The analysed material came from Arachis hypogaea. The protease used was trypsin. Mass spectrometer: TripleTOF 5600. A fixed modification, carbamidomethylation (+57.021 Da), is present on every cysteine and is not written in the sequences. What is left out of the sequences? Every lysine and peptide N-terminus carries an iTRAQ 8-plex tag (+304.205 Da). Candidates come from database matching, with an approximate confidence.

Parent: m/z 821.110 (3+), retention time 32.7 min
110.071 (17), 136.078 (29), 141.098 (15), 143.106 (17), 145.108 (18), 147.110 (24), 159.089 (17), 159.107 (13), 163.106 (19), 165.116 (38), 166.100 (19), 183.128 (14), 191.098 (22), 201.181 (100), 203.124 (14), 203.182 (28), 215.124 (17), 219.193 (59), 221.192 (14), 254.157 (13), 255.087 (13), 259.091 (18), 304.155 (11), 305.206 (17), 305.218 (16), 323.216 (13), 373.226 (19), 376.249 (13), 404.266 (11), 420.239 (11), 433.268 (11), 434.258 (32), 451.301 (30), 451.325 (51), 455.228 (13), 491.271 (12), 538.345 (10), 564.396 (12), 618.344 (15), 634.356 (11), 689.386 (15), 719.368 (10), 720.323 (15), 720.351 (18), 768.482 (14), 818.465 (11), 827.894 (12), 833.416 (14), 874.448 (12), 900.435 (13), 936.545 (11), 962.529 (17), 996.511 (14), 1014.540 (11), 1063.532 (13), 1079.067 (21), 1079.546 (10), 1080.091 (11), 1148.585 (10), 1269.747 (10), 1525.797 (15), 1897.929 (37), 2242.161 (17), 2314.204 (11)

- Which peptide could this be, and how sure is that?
  EGNDLYREMIESGVIK
Chance of being right: 99%

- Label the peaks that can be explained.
  136.078 Y immonium
404.266 y5++
434.258 b1
451.325 y1
491.271 b2
564.396 y2
720.351 b4
827.894 b11++
833.416 b5
996.511 b6
1014.540 y15++
1897.929 b14

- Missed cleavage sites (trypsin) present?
  1 left uncut: after R7.

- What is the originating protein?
  ATP synthase subunit beta (Ahy_B09g099922, A0A444XW75), residues 281 to 296 (not unique: other genes encoding it, 1).